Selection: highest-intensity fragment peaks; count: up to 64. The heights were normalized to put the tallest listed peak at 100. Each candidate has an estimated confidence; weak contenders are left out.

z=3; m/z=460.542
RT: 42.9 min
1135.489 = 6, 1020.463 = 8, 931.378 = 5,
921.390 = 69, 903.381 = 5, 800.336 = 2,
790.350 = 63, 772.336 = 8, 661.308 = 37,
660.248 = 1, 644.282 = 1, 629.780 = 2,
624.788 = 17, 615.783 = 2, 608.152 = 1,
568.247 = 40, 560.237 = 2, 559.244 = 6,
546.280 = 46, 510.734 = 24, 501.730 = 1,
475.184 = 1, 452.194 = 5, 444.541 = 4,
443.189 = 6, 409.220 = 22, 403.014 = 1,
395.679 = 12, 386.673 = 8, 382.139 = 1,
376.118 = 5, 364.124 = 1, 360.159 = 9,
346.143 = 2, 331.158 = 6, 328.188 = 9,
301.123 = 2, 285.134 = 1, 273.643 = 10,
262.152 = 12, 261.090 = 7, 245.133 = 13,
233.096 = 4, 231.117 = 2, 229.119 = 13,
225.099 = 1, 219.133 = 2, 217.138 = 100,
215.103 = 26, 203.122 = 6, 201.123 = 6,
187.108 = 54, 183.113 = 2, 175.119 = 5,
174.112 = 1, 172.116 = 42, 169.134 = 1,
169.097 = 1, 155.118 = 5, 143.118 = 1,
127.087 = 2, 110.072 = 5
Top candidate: MLDVMQ(+0.98)DHFSR
Estimated confidence: 0.99
Alternatives: none
Mods: deamidation on Q6
Elemental formula: C58H90N16O19S2
Calculated monoisotopic mass: 1378.6010 Da
Share of listed intensity explained: 89%
Cleavages seen: 10 of 10
Annotation: {"217.138": "a2", "921.390": "y7", "790.350": "y6", "187.108": "int(DV-CO)", "546.280": "y4", "568.247": "y9++", "661.308": "y5", "215.103": "int(DV)", "510.734": "y8++", "409.220": "y3", "624.788": "y10++", "229.119": "int(LD)", "245.133": "b2", "262.152": "y2", "395.679": "y6++", "273.643": "y4++", "328.188": "int(LDV)", "360.159": "b3", "386.673": "y6-H2O++", "1020.463": "y8", "772.336": "y6-H2O", "261.090": "int(MQ(+0.98))", "203.122": "int(VM-CO)", "331.158": "y5++", "1135.489": "y9", "559.244": "y9-H2O++", "201.123": "int(LD-CO)", "175.119": "y1", "452.194": "y7-H2O++", "376.118": "int(MQ(+0.98)D)", "903.381": "y7-H2O", "110.072": "imm. H", "233.096": "int(MQ(+0.98)-CO)", "346.143": "int(DVM)", "615.783": "y10-H2O++", "231.117": "int(VM)", "285.134": "int(HF)", "501.730": "y8-H2O++", "382.139": "int(Q(+0.98)DH)", "475.184": "int(DVMQ(+0.98))", "644.282": "y5-NH3"}

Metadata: Material from Homo sapiens was analysed. Fragmentation = HCD.